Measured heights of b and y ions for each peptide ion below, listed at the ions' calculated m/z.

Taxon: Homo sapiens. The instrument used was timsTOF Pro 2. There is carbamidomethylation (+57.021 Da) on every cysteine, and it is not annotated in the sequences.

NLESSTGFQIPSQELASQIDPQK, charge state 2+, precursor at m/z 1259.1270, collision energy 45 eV
357.1768	83	b3
372.2242	70	y3
487.2511	100	y4
815.4258	66	y7
836.3785	97	b8
964.4371	62	b9
999.5469	13	y9
1077.5211	75	b10
1128.5895	73	y10
1261.6060	13	b12
1553.8170	30	y14

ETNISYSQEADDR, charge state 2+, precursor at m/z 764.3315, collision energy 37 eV
231.0975	32	b2
345.1405	39	b3
458.2245	31	b4
476.2100	48	y4
545.2566	37	b5
605.2526	54	y5
708.3199	17	b6
733.3111	34	y6
820.3431	28	y7
923.4105	38	b8
983.4065	39	y8
1070.4385	100	y9
1183.5226	34	y10
1297.5656	34	y11

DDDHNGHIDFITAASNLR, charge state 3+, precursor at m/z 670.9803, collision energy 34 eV
231.0612	25	b2
288.2030	38	y2
366.7036	43	y7++
396.1388	24	b7++
402.2459	52	y3
452.6808	29	b8++
483.1470	21	b4
489.2780	25	y4
496.7798	28	y9++
510.1943	81	b9++
560.3151	88	y5
583.7285	52	b10++
597.1899	24	b5
631.3522	54	y6
640.2706	27	b11++
654.2114	19	b6
690.7944	32	b12++
732.3999	100	y7
761.8315	22	b14++
764.8970	33	y14++
791.2703	19	b7
845.4839	14	y8
904.3544	11	b8
992.5524	8	y9
1019.3813	20	b9
1107.5793	16	y10
1166.4497	25	b10
1220.6633	17	y11
1279.5338	17	b11

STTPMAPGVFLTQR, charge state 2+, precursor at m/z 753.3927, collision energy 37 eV
517.3093	9	y4
589.2650	47	b6
664.3777	54	y5
820.4676	92	y7
917.5203	100	y8
988.5574	65	y9
1119.5979	42	y10
1216.6506	55	y11

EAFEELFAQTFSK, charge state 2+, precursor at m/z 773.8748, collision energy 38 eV
348.1554	23	b3
381.2133	45	y3
477.1980	48	b4
482.2609	37	y4
606.2406	46	b5
610.3195	100	y5
681.3566	46	y6
719.3246	55	b6
828.4250	28	y7
941.5091	57	y8
1070.5516	45	y9
1199.5942	52	y10

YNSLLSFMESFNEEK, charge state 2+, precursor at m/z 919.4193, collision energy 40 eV
365.1456	47	b3
478.2296	58	b4
519.2409	50	y4
591.3137	29	b5
753.3414	100	y6
882.3840	30	y7
1013.4244	58	y8
1160.4928	48	y9

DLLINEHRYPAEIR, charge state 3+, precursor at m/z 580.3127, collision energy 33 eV
229.1183	81	b2
288.2030	54	y2
452.7536	61	y7++
488.2827	64	y4
521.2831	37	y8++
585.3355	48	y5
642.8258	34	y10++
699.3679	100	y11++
748.3988	13	y6
755.9099	60	y12++

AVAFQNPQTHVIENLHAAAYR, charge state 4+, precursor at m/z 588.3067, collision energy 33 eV
242.1499	53	b3
338.1823	29	y2
344.6799	46	y6++
389.2183	61	b4
401.2219	38	y7++
458.2434	68	y8++
480.2565	40	y4
522.7647	60	y9++
551.2936	100	y5
579.3067	42	y10++
628.8409	35	y11++
688.3525	41	y6
697.3704	36	y12++
747.8942	32	y13++
801.4366	59	y7
860.4499	81	y15++
915.4796	21	y8
917.4714	44	y16++
1044.5221	38	y9
1157.6062	47	y10
1256.6746	25	y11
1393.7335	10	y12
1494.7811	15	y13